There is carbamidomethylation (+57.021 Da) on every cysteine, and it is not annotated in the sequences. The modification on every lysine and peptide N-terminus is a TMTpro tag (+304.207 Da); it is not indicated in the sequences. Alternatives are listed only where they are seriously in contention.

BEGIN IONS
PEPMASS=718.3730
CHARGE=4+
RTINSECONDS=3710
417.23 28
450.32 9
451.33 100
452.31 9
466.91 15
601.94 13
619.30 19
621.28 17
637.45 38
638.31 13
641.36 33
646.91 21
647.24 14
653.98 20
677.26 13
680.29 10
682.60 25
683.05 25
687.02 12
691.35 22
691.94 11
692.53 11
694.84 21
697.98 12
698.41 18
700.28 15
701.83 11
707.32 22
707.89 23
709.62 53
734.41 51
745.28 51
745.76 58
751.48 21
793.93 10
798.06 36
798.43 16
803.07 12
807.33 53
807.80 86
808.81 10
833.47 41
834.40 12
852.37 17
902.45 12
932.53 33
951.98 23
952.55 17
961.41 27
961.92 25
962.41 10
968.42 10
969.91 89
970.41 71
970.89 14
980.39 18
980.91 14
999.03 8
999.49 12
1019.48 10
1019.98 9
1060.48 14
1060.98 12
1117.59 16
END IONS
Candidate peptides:
1. DSGGLVVPAHPHATCVGCNWK	near certain, 99%
Modified residues: only the fixed ones; Theoretical neutral mass: 2869.4613 Da; Precursor mass error: +0.6 ppm; Intensity explained: 43%; Bond coverage: 9 of 20; Protein: Putative secreted protein (KY5_3505, A0A291QAL8); Residues the ladder does not order: D1-G4, P8-C15, G17-C18
Peak labels: {"451.33": "y1", "452.31": "y1 iso1", "619.30": "b10++ or y2-H2O", "621.28": "b4", "637.45": "y2", "638.31": "y2 iso1", "734.41": "b5", "745.76": "b19+++", "751.48": "y3", "807.80": "b20+++", "833.47": "b6", "834.40": "b6 iso1", "902.45": "b15++", "932.53": "b7", "951.98": "b16++", "968.42": "y5", "969.91": "y14++", "1019.48": "y15++", "1060.48": "b18++", "1117.59": "b19++"}

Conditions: The sample was prepared from Streptomyces formicae. Sample conditions: material: whole-cell biomass; medium: SFM agar; time: 5 days growth. Digestion protease: trypsin. Instrument: Orbitrap Eclipse, CID. Fragment tolerance: 0.5 m/z.